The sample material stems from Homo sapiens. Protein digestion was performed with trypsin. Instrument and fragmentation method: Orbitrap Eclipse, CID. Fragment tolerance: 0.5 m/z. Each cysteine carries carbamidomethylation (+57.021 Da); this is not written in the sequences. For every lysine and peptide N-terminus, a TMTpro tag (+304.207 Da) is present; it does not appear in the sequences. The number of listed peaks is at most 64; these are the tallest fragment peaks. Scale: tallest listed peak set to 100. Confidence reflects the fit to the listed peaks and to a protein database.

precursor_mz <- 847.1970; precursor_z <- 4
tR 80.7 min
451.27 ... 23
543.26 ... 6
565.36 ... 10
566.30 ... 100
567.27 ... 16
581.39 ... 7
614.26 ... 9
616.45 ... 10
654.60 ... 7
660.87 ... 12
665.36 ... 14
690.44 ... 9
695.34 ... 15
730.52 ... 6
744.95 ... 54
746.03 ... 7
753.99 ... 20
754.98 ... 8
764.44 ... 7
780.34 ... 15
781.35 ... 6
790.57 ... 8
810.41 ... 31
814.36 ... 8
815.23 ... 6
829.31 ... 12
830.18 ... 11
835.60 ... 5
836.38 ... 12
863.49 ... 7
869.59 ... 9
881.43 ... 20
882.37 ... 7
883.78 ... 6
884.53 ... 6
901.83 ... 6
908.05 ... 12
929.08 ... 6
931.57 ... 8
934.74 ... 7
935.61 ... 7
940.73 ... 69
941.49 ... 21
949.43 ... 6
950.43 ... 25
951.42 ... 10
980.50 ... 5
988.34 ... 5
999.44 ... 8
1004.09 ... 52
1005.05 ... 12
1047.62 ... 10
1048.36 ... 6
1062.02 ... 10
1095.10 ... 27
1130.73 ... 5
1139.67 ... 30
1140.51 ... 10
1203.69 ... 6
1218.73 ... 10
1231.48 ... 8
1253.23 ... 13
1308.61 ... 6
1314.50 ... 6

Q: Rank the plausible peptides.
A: TSETINPTDGSVICQVSLAQVTDVDK - confident

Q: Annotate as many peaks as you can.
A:
y1: 451.27
y2: 566.30
y3: 665.36
y4: 780.34
y5: 881.43
y6: 980.50
y10++: 690.44
y14++: 940.73
y17++: 1062.02
y20++: 1218.73
b5: 836.38
b6: 950.43
b12++: 753.99
b13++: 810.41
b16++: 1004.09
b19++: 1139.67
b20++: 1203.69
b21++: 1253.23
y5-H2O: 863.49
y14-H2O++: 931.57
b18-H2O++: 1095.10
a4: 695.34
b17++ or b7: 1047.62
y2 isotope: 567.27
y4 isotope: 781.35
y5 isotope: 882.37
b6 isotope: 951.42